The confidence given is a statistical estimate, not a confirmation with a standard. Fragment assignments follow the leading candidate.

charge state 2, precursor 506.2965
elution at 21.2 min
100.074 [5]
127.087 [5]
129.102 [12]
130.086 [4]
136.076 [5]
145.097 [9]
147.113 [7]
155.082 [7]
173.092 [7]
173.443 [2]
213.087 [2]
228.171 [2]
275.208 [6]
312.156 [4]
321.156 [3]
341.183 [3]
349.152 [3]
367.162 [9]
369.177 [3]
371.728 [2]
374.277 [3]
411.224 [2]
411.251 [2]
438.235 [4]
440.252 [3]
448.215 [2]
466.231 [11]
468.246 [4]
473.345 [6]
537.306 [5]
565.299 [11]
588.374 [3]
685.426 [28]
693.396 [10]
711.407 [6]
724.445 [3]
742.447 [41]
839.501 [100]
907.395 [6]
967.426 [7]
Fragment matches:
147.11 y1
275.21 y2
374.28 y3
473.35 y4
588.37 y5
685.43 y6
742.45 y7
371.73 y7^2
839.50 y8
173.09 b2
129.10 y1-H2O
130.09 y1-NH3
411.25 y8-H2O^2
155.08 b2-H2O
145.10 a2
213.09 internal-PD
228.17 internal-VK
312.16 internal-PDV
367.16 internal-PGPD
369.18 internal-GPDV
411.22 internal-PDVV
466.23 internal-PGPDV
565.30 internal-PGPDVV
Matches: {"ATPGPDVVKK": "99%"}
Modifications: none
Formula: C45H78N12O14
Error: +2.4 ppm
Intensity explained: 79%
Bond coverage: 8 of 9
Species: Homo sapiens
Order taken from the database: A1-T2

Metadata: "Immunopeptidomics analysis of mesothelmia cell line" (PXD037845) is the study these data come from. Organism of origin: Homo sapiens. No protease was used to prepare these peptides. Instrument of acquisition: Orbitrap Fusion.